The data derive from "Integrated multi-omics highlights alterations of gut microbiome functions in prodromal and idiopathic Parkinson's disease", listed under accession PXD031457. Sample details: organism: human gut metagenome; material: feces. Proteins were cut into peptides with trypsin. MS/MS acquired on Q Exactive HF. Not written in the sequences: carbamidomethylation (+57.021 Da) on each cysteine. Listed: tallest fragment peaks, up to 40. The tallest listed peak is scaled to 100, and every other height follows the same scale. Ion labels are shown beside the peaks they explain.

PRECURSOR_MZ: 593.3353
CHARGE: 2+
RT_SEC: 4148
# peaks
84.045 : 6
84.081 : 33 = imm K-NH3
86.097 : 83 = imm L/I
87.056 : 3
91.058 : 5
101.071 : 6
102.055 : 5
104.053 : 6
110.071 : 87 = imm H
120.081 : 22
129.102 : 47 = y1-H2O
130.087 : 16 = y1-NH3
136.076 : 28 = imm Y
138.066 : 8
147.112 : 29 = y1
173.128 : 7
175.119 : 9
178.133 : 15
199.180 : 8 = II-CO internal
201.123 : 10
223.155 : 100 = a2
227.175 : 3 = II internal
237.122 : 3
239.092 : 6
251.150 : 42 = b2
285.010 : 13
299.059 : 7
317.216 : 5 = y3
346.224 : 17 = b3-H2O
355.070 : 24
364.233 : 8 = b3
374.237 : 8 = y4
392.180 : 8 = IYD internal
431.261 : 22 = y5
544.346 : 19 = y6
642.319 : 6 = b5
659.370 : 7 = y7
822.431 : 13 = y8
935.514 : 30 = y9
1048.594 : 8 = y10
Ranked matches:
1. HIIYDIGGGLK (99%)
Mods: none; Formula: C55H88N14O15; Share of listed intensity explained: 80%; Bonds covered: 9 of 10; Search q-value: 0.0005; Observed mass: 1184.656 Da; Order not fixed by the main ion series: G9-L10